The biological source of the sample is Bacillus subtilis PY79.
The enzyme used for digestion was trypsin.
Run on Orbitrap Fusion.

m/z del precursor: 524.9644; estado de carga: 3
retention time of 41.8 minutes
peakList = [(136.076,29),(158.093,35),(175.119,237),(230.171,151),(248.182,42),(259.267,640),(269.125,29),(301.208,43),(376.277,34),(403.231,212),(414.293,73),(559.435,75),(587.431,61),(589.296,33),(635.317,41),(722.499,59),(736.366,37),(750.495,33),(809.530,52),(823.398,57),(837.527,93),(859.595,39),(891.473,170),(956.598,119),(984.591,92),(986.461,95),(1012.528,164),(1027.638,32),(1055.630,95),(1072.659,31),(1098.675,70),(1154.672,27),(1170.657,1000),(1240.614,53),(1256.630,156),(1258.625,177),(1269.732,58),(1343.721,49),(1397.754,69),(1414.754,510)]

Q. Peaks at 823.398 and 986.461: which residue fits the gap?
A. Spacing 163.063 -> tyrosine (Y), residue mass 163.063.

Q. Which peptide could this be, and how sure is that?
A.
#1 [TMT6plex]-K[TMT6plex]YSFADVER (prob. 0.99)

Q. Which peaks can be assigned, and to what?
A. Imm-Y = 136.076; y1-NH3 = 158.093; y1 = 175.119; intact tag = 230.171; y3 = 403.231; a1 = 559.435; b1 = 587.431; y5 = 589.296; a2 = 722.499; y6 = 736.366; b2 = 750.495; a3 = 809.530; y7 = 823.398; b3 = 837.527; a4 = 956.598; b4 = 984.591; y8 = 986.461; a5 = 1027.638; b5 = 1055.630; b6 = 1170.657; b7 = 1269.732

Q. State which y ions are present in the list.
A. y1, y3, y5, y6, y7 and y8.